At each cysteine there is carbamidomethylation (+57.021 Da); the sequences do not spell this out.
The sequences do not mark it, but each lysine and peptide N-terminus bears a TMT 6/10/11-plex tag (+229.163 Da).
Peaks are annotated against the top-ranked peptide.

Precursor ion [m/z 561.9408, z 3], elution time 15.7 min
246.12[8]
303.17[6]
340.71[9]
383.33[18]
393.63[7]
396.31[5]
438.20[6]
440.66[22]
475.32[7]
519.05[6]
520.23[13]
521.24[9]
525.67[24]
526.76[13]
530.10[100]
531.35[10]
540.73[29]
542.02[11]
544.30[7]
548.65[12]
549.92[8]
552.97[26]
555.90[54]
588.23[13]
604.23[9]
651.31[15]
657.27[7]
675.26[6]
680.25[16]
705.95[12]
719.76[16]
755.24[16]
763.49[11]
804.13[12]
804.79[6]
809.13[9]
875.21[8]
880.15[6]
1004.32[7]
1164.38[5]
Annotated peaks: 246.12 y2, 340.71 y5 2+, 383.33 y3, 393.63 b6-H2O 2+, 438.20 b7 2+, 440.66 y7 2+, 475.32 b3, 520.23 y4, 548.65 y9 2+, 555.90 p-H2O 3+, 588.23 b4, 651.31 b10 2+, 657.27 b5-H2O, 675.26 b5, 680.25 y5, 719.76 b11 2+, 755.24 b12 2+, 804.13 b6, 809.13 y6, 875.21 b7, 880.15 y7, 1004.32 b8, 1164.38 b9
Call: GSTISEAECHHAR [very high]
Modified residues: only the fixed ones; Elemental formula: C65[13C]4H111N22[15N]O24S; Calculated monoisotopic mass: 1682.7998 Da; Backbone bonds with an ion: 10 of 12; Organism: Mus musculus; Stretches of unproven order: G1-T3

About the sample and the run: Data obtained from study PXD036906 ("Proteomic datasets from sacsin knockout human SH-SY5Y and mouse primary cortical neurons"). The sample under study is from Mus musculus. Peptides were produced with trypsin as the protease. Precursors were fragmented using CID. The fragment scans are low resolution (about ±0.5 m/z).